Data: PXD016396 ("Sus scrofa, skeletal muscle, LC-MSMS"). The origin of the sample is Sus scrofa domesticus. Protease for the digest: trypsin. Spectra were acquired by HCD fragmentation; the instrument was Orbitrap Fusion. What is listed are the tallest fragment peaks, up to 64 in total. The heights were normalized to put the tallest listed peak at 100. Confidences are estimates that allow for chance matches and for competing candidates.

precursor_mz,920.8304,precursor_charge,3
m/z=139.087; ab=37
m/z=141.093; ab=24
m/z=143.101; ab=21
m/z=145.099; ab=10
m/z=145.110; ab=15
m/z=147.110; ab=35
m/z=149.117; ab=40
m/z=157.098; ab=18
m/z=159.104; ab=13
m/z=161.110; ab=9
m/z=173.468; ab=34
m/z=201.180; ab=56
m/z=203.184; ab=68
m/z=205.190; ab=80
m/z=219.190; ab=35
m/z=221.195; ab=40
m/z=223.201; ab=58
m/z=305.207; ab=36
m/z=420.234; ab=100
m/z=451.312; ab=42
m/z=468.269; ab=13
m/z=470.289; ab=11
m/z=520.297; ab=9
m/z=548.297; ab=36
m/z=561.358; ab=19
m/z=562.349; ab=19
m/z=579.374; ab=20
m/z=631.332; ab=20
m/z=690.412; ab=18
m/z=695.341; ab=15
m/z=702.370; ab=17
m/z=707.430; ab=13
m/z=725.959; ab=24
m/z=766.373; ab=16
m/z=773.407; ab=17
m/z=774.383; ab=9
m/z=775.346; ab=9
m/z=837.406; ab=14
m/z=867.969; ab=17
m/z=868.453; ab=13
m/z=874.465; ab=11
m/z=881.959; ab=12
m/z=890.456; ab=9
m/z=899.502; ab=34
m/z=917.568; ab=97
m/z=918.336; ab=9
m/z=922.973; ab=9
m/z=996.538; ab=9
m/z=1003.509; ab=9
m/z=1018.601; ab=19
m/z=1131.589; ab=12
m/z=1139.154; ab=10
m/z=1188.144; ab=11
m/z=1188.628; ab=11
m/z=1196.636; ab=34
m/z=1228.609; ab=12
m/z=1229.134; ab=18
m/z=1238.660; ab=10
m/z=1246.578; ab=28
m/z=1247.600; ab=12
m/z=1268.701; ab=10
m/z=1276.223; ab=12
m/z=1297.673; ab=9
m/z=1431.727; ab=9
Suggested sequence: [iTRAQ8plex]-DQM[Oxidation]AATEQDK[iTRAQ8plex]TPLQQK[iTRAQ8plex] [0.99]
Elemental formula: C96[13C]21H198N31[15N]3O39S; Explained intensity: 37%; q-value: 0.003; Observed mass: 2759.469 Da; Order not fixed by the main ion series: T6-D9, P12-L13
Peak annotations: 451.312 y1 | 579.374 y2 | 707.430 y3 | 917.568 y5 | 1018.601 y6 | 725.959 y7++ | 420.234 b1 | 548.297 b2 | 695.341 b3 | 766.373 b4 | 837.406 b5 | 562.349 y2-NH3 | 690.412 y3-NH3 | 631.332 b3-CH4SO | 702.370 b4-CH4SO | 773.407 b5-CH4SO | 1246.578 b9-CH4SO | 520.297 a2 | 899.502 prec-CH4SO+++